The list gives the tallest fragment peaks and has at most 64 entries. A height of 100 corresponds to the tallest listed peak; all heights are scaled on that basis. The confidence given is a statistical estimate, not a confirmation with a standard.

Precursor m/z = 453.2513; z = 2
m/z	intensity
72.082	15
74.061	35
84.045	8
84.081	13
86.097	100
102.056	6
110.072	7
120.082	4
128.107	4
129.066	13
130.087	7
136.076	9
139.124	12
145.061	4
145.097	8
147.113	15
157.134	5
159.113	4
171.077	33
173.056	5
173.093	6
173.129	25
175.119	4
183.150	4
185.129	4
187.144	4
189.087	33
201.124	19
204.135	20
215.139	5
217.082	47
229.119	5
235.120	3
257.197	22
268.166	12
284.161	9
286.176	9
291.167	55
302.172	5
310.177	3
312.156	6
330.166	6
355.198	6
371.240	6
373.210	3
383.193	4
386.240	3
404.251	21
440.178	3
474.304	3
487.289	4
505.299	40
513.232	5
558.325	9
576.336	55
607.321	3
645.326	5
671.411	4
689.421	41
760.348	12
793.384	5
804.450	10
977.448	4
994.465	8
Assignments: immonium L/I (86.097), y3 (291.167), y6 (576.336), b2 (217.082), y7 (689.421), y5 (505.299), a1 (74.061), a2 (189.087), int. LS-CO (173.129), y4 (404.251), y2 (204.135), int. LS (201.124), y1 (147.113), immonium K-NH3 (84.081), int. LAT-H2O (268.166), y8 (804.450), y6-H2O (558.325), int. LAT (286.176), int. AT-CO (145.097), y1-NH3 (130.087), b3 (330.166), b3-H2O (312.156), int. AT (173.093), int. LA-CO (157.134), int. TL (215.139), a3 (302.172), int. DL (229.119), int. LA (185.129), int. TL-CO (187.144), y7-H2O (671.411), int. SG (145.061), b4-H2O (383.193), y5-H2O (487.289), int. ATLS (373.210), y4-H2O (386.240)
What it could be: {"TDLATLSGK": "99%"}
Modifications: none
Calculated monoisotopic mass: 904.4866 Da
Bond coverage: 8 of 8
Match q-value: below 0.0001
Source protein: DUF2156 domain-containing protein (FUT82_09750, A0A0B7GVK1)

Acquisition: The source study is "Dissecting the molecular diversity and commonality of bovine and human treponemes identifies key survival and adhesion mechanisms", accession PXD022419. Recorded for this sample: organism: Treponema phagedenis; material: cell pellet. Enzyme used for proteolysis: trypsin. Instrument | Q Exactive.